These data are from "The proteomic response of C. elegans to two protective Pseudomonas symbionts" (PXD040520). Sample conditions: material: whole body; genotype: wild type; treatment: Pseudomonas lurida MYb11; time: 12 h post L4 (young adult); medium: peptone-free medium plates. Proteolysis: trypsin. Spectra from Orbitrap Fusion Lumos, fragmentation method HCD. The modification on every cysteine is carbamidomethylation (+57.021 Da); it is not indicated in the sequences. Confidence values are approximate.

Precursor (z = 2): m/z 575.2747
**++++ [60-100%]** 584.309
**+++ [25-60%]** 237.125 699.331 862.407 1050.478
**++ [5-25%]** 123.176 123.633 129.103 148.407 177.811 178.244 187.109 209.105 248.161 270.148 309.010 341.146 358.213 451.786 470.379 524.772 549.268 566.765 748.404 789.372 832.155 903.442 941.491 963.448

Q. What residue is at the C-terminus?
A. Residue: lysine (K).

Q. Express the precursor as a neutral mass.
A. 1148.535 Da, where the mass equals 2 times (m/z − 1.00728).

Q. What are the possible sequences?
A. VSTYDPENPK (0.99)

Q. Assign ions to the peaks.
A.
584.309 y5
699.331 y6
862.407 y7
1050.478 y9
270.148 b3-H2O
963.448 y8
341.146 internal-PEN
358.213 y3
566.765 precursor-NH3++
187.109 b2
129.103 y1-H2O

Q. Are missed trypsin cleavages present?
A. No site was missed.

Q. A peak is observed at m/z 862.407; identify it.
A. The ion observed at m/z 862.407 is y7. It represents the last 7 residues (YDPENPK), charge 1+.

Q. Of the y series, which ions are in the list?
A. y3, y5, y6, y7, y8 and y9.